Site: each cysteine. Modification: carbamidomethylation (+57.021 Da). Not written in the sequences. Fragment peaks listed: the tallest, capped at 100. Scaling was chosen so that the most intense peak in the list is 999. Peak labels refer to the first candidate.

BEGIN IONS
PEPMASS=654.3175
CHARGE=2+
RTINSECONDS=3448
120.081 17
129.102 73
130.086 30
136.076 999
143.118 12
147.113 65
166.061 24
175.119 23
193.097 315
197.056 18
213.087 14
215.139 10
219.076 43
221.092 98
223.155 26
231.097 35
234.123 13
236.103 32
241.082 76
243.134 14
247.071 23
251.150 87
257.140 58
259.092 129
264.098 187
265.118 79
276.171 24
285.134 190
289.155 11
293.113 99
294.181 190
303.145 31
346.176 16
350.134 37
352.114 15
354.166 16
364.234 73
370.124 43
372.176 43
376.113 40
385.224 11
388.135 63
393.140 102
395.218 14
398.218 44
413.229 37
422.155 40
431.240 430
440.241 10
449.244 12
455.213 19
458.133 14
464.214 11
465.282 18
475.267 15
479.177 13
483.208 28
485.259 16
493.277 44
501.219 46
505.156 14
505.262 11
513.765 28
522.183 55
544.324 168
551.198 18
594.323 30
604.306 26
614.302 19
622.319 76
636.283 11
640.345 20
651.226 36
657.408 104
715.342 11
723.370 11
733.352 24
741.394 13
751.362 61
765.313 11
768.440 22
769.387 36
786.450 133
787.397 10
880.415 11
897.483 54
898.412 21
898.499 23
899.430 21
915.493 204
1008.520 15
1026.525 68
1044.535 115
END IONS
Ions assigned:
147.11: y1
294.18: y2
431.24: y3
544.32: y4
657.41: y5
786.45: y6
915.49: y7
1044.54: y8
604.31: y9++
264.10: b2
393.14: b3
522.18: b4
651.23: b5
129.10: y1-H2O
130.09: y1-NH3
276.17: y2-H2O
413.23: y3-H2O
768.44: y6-H2O
897.48: y7-H2O
449.24: y7-H2O++
1026.53: y8-H2O
513.77: y8-H2O++
236.10: a2
215.14: int EI-CO
223.16: int IH-CO
231.10: int EE-CO
241.08: int EE-H2O
243.13: int EI
251.15: int IH
257.14: int HF-CO
259.09: int EE
265.12: int YE-CO
285.13: int HF
293.11: int YE
354.17: int EEI-H2O
364.23: int IIH
370.12: int EEE-H2O
372.18: int EEI
388.14: int EEE
398.22: int IHF
422.16: int YEE
485.26: int EEII
493.28: int EIIH
501.22: int EEEI
551.20: int YEEE
120.08: immonium F
136.08: immonium Y
Shortlist:
- [Carbamyl]-GYEEEIIHFK - 0.99
Formula: C60H86N14O19
Monoisotopic mass: 1306.6194 Da
Precursor error: +0.8 ppm
Intensity explained: 77%
Backbone bonds with an ion: 9 of 9
From protein: DNA repair protein RAD50 (RAD50, Q92878)
Taxon: Homo sapiens

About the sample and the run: Species: Homo sapiens. Sample conditions: clinical group: histologically normal; time: adult; material: CD4+ T cells; extract: basic reversed-phase peptide fractionation; method: basic reversed-phase fractionation, LTQ Orbitrap Elite; fraction: 18. Digestion: trypsin. Fragmented by HCD.